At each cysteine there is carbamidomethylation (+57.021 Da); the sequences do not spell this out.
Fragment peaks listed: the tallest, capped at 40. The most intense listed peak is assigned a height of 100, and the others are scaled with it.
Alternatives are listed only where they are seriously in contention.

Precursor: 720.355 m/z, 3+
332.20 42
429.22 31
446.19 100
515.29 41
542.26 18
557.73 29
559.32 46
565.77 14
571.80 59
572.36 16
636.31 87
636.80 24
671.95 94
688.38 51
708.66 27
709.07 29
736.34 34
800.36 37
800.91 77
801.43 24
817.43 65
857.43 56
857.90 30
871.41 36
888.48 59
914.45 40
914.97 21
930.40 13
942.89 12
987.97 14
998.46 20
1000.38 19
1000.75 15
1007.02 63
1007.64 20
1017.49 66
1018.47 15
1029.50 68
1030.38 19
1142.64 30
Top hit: LAGSDKGWDVIEAEELNGQK
Confidence: 99%
Mods: none
Chemical formula: C93H147N25O34
From protein: Glycerol-3-phosphate dehydrogenase [NAD(+)] (AB1Y20_003478, A0AB34JF36)
Species: Prymnesium parvum
Measured neutral mass: 2158.043 Da
Residues whose order the peaks leave open: L1-A2, G3-D9
Peak annotations:
332.20 42 y3+
429.22 31 unknown
446.19 100 y4+
515.29 41 b10++
542.26 18 y5-NH3+
557.73 29 unknown
559.32 46 y5+
565.77 14 y10++
571.80 59 b11++
572.36 16 unknown
636.31 87 b12++
636.80 24 unknown
671.95 94 b13++
688.38 51 y6+
708.66 27 unknown
709.07 29 unknown
736.34 34 b14++
800.36 37 unknown
800.91 77 b15++
801.43 24 unknown
817.43 65 y7+
857.43 56 b16++
857.90 30 unknown
871.41 36 unknown
888.48 59 y8+
914.45 40 b17++
914.97 21 unknown
930.40 13 b9+
942.89 12 b18++
987.97 14 y18++
998.46 20 b19-NH3++ or b19-H2O++
1000.38 19 y9-NH3+
1000.75 15 unknown
1007.02 63 b19++
1007.64 20 unknown
1017.49 66 y9+
1018.47 15 y9+ iso1
1029.50 68 b10+
1030.38 19 b10+ iso1
1142.64 30 b11+

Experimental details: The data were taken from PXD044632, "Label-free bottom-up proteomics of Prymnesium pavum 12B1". The sample analysed here came from Prymnesium parvum. Experimental condition: strain: 12B1; material: lyophilized cell pellet; extract: tryptic peptides (urea/SDS lysate). Digestion enzyme: trypsin. Run on Orbitrap Fusion, fragmented with CID. Fragment m/z values are accurate only to about 0.5.